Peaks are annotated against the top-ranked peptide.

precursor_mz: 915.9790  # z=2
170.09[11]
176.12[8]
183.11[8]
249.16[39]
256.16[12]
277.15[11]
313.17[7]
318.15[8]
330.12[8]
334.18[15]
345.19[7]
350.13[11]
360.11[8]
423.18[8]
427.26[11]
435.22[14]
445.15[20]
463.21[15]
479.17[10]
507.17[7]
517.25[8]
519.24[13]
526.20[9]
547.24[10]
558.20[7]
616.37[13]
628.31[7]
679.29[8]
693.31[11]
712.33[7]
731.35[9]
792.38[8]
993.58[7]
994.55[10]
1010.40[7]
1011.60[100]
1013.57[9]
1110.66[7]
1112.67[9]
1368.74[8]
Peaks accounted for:
mz,ion
616.37,y6+
1011.60,y11+
1110.66,y12+
1368.74,y14+
277.15,b2+
334.18,b3+
993.58,y11-H2O+
994.55,y11-NH3+
249.16,a2+
350.13,int YGE
445.15,int GEEE
Peptide: LYGEEEVPAGGIITGIGR
Confidence in the match: 0.90
Runners-up: none
PTMs: none; Molecular formula: C81H131N21O27; Calculated monoisotopic mass: 1829.9523 Da; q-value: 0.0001; Protein match: Methylcrotonoyl-CoA carboxylase beta chain, mitochondrial (Mccc2, Q5XIT9); Taxon: Rattus norvegicus; Neutral mass: 1829.943 Da

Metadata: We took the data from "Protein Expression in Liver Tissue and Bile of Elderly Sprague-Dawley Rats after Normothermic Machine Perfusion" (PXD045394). Organism: Rattus norvegicus. Recorded for this sample: strain: Sprague-Dawley; material: liver tissue. The digestion used trypsin. Instrument of acquisition: impact II.